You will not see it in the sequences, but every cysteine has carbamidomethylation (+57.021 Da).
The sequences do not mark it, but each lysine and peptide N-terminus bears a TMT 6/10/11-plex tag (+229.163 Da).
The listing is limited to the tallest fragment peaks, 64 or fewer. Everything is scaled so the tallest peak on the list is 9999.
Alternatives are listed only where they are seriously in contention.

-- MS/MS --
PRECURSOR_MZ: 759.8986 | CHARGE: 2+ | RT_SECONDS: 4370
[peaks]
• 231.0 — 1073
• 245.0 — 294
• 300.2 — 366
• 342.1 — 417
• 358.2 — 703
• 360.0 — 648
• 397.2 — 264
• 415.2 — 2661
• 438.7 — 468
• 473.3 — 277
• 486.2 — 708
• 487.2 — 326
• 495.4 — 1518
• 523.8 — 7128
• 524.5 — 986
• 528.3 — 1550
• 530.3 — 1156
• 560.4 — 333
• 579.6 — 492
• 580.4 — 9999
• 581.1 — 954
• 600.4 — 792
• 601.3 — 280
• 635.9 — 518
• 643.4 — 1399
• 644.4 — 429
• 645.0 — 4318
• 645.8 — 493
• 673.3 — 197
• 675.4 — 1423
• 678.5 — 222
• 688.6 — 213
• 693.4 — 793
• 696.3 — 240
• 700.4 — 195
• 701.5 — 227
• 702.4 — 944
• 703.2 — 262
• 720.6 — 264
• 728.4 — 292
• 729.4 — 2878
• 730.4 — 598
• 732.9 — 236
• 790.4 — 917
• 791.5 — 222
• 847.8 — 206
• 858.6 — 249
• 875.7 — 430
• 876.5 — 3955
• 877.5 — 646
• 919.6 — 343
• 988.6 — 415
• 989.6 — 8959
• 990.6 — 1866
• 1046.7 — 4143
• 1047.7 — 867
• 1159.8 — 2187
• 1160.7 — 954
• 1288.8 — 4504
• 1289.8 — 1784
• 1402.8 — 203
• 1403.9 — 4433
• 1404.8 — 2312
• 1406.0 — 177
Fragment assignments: 231.0 (y2), 473.3 (y4), 530.3 (y5), 643.4 (y6), 790.4 (y7), 919.6 (y8), 358.2 (b2), 600.4 (b4), 729.4 (b5), 876.5 (b6), 989.6 (b7), 1046.7 (b8), 1159.8 (b9), 1288.8 (b10), 1403.9 (b11), 858.6 (b6-H2O), 701.5 (a5), 601.3 (b4 isotope), 644.4 (y6 isotope), 730.4 (b5 isotope), 791.5 (y7 isotope), 877.5 (b6 isotope), 990.6 (b7 isotope), 1047.7 (b8 isotope), 1160.7 (b9 isotope), 1289.8 (b10 isotope), 1404.8 (b11 isotope)
Peptide: GAELEFLGLEDP
Certainty: secure
Alternative assignments: none
Modified residues: only the fixed ones
Theoretical neutral mass: 1517.7816 Da
Precursor error: +0.7 ppm
Matched intensity: 54%
Bonds covered: 9 of 11
Protein: Methionyl-tRNA formyltransferase, mitochondrial (PCAL00307_LOCUS9244, A0A7S4E762)
Species: Pelagomonas calceolata
Residues the ladder does not order: G1-A2, E3-L4

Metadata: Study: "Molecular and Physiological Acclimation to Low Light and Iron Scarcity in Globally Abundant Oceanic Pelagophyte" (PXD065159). This sample is of Pelagomonas calceolata origin. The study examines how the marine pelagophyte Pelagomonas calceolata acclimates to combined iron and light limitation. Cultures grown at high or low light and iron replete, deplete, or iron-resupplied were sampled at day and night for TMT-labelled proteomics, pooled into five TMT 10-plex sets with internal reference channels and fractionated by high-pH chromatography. Proteins were proteolysed with trypsin. The spectra come from LTQ Orbitrap Velos, and fragmentation was by CID. Fragments were measured at unit resolution, so match them within 0.5 m/z.